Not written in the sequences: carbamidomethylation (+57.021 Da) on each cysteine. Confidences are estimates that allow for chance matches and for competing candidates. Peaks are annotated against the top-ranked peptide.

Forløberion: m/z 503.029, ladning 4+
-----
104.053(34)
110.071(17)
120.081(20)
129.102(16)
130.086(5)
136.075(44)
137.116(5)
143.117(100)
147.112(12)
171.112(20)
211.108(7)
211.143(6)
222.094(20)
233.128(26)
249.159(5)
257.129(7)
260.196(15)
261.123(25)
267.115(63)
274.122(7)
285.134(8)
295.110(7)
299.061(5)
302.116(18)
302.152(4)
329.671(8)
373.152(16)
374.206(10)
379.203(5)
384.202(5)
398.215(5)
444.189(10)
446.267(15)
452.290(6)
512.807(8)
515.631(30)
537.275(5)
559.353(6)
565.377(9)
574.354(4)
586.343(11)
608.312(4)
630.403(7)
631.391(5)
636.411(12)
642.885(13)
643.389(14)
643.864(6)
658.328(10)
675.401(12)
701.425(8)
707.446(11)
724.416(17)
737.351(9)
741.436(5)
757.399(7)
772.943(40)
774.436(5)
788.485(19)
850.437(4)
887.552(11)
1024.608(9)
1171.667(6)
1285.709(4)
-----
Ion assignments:
- 147.112: y1+
- 260.196: y2+
- 574.354: y5+
- 675.401: y6+
- 788.485: y7+
- 887.552: y8+
- 1024.608: y9+
- 512.807: y9++
- 586.343: y10++
- 642.885: y11++
- 724.416: y12++
- 772.943: y13++
- 515.631: y13+++
- 171.112: b2+
- 302.152: b3+
- 129.102: y1-H2O+
- 130.086: y1-NH3+
- 143.117: a2+
- 233.128: internal YP-CO
- 261.123: internal YP
- 267.115: internal MY-CO
- 285.134: internal FH
- 295.110: internal MY
- 374.206: internal PYI
- 384.202: internal FHV
- 398.215: internal IFH
- 658.328: internal PYIFH
- 757.399: internal PYIFHV
- 104.053: imm M
- 110.071: imm H
- 120.081: imm F
- 136.075: imm Y
- 643.389: y11++ M+1
Best match: GLMYPYIFHVLTKGEIK
Match confidence: very strong, 99%
Not ruled out: none
Backbone bonds with an ion: 13 of 16; Protein: Constitutive coactivator of PPAR-gamma-like protein 1 (FAM120A, Q9NZB2); Protein's organism: Homo sapiens; Precursor neutral mass: 2008.087 Da; Order taken from the database: G1-L2, K13-E15

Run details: Species of origin: Homo sapiens. Sample conditions: extract: whole proteome; method: triplex SILAC (light/medium/heavy), basic reversed-phase fractionation, Q Exactive; silac mix: light lenalidomide 1 uM, medium lenalidomide 10 uM, heavy DMSO; fraction: 15. Digestion enzyme: trypsin. Spectra were acquired by HCD fragmentation.